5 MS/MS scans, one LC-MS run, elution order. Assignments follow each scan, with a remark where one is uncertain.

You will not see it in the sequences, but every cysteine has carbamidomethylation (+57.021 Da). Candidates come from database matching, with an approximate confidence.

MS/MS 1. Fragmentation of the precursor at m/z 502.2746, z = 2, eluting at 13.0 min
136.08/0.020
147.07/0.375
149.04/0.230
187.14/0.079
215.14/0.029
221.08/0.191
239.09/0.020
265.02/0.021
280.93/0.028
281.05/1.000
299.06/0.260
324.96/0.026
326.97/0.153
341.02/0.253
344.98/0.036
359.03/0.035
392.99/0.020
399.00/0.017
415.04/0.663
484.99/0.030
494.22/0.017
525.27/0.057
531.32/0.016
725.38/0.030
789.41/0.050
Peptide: TLEERDIK
Confidence in the match: very low
Lower-ranked matches: none
Observed mass: 1002.535 Da
Ions assigned: y(4) at 531.32; y(6) at 789.41; b(2) at 215.14; a(2) at 187.14

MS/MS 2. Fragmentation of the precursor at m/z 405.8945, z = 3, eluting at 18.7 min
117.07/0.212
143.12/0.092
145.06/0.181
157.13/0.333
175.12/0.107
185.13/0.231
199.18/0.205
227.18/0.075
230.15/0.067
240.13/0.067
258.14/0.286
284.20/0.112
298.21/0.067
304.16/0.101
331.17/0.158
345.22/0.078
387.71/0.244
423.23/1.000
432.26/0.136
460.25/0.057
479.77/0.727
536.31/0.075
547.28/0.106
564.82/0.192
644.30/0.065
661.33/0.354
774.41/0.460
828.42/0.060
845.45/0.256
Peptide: GLVTASGASTPVR
Confidence in the match: moderate
Lower-ranked matches: none
Observed mass: 1214.662 Da
Ions assigned: y(1) at 175.12; y(8) at 774.41; y(8)++ at 387.71; y(9)++ at 423.23; y(9)-NH3 at 828.42; a(2) at 143.12

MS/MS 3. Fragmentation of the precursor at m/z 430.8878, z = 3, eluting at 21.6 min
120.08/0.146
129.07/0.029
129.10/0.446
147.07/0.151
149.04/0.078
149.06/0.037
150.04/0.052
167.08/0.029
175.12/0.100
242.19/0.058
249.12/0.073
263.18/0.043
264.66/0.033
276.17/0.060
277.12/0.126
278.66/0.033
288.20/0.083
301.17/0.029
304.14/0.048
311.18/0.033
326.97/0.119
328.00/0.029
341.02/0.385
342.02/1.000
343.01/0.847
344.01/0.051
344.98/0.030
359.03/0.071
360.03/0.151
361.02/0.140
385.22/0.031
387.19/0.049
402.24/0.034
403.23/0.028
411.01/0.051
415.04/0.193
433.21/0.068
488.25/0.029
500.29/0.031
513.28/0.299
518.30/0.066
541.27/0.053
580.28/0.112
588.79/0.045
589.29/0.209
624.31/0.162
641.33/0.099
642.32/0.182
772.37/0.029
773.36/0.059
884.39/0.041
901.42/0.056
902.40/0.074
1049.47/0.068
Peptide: IKFEMEQ(-17.03)NLR
Confidence in the match: moderate
Lower-ranked matches: IKFEMEQN(-17.03)LR, very low
The doubt is over which residue is modified.
Observed mass: 1289.642 Da
Ions assigned, taking the likeliest candidate: y(1) at 175.12; y(2) at 288.20; y(3) at 402.24; y(4) at 513.28; y(5) at 642.32; y(6) at 773.36; y(7) at 902.40; y(8) at 1049.47; y(9)++ at 589.29; b(2) at 242.19; b(4) at 518.30; y(3)-NH3 at 385.22; y(5)-H2O at 624.31; y(7)-H2O at 884.39; y(9)-H2O++ at 580.28; b(4)-H2O at 500.29; Imm-F at 120.08

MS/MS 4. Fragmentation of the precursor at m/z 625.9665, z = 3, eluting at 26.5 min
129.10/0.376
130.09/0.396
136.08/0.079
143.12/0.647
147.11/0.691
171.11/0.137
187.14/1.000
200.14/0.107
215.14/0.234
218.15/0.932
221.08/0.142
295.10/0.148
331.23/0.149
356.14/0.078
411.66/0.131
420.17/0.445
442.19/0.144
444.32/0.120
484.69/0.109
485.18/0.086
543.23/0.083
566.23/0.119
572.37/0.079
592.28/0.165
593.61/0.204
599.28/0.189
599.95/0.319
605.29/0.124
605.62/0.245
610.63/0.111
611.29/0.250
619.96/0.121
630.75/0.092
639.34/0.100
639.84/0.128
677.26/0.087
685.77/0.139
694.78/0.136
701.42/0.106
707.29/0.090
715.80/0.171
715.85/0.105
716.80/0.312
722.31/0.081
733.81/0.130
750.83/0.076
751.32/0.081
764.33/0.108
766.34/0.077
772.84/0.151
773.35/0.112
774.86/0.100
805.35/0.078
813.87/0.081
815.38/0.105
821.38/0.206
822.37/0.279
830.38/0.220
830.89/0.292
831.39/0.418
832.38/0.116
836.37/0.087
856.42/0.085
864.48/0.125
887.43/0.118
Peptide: TLNDMRQEYEQLIAK + an aluminium ion in place of three protons (+23.958 Da) (site open)
Confidence in the match: high
Lower-ranked matches: none
Observed mass: 1874.878 Da
Ions assigned: y(1) at 147.11; y(2) at 218.15; y(3) at 331.23; y(4) at 444.32; y(5) at 572.37; y(6) at 701.42; y(7) at 864.48; y(10)++ at 639.34; y(14)+++ at 592.28; b(2) at 215.14; b(7)++ at 442.19; y(1)-H2O at 129.10; y(1)-NH3 at 130.09; y(2)-H2O at 200.14; y(13)-H2O++ at 822.37; b(12)-H2O++ at 764.33; a(2) at 187.14; parent-H2O+++ at 619.96; Imm-Y at 136.08; y(10)++ iso1 at 639.84

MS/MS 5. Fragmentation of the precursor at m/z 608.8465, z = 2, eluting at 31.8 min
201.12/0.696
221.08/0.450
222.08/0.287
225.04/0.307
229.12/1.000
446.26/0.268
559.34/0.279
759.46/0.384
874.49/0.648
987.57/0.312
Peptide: DIESIVLGIEK isolated at M+1
Confidence in the match: moderate
Lower-ranked matches: none
Observed mass: 1215.678 Da (M+1 peak)
Ions assigned: y(4) at 446.26; y(5) at 559.34; y(9) at 987.57; b(2) at 229.12; a(2) at 201.12

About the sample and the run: Proteins briefly run into SDS-PAGE, excised as a single band, trypsin-digested; peptides analysed by LC-MS/MS on an Orbitrap Astral. Proteolysis was carried out with trypsin. The mass spectrometer used for acquisition was Orbitrap Astral.